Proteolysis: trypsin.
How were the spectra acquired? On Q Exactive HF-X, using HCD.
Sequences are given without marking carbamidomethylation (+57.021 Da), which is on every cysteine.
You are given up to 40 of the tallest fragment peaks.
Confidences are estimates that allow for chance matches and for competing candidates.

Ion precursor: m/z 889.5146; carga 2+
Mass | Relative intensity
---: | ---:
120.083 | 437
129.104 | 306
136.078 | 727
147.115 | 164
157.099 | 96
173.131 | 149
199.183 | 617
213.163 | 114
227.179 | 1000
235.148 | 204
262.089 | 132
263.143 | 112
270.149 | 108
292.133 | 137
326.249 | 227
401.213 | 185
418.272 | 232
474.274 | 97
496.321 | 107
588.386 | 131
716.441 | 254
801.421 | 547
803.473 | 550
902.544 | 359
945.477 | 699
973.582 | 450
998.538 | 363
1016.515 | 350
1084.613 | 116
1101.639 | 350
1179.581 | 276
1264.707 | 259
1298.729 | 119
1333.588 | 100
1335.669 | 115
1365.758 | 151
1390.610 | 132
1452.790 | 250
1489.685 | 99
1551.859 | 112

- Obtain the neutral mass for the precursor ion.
  M = (m/z − 1.00728) × 2 = 1777.015 Da.

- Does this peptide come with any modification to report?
  No, there is none to report.

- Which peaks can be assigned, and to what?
  147.12 (y1), 418.27 (y4), 716.44 (y8), 803.47 (y9), 902.54 (y10), 973.58 (y11), 1101.64 (y12), 1264.71 (y13), 1365.76 (y14), 1452.79 (y15), 1551.86 (y16), 227.18 (b2), 326.25 (b3), 129.10 (y1-H2O), 1084.61 (y12-NH3), 496.32 (b5-H2O), 199.18 (a2), 213.16 (IV internal), 292.13 (YQ internal), 136.08 (Imm-Y)

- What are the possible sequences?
  IIVSTYQAVSGAGISAIK
Match confidence: fairly confident, 90%
Apparently also in the isolation window: GVFNEEDEHYLGVYAGSPTEEGLR/3 at m/z 890.09, with 157.10 (b2), 474.27 (y4), 801.42 (y7), 945.48 (y9), 1016.52 (y10), 1179.58 (y11), 1333.59 (b11), 1335.67 (y13), 1390.61 (b12), 1489.69 (b13)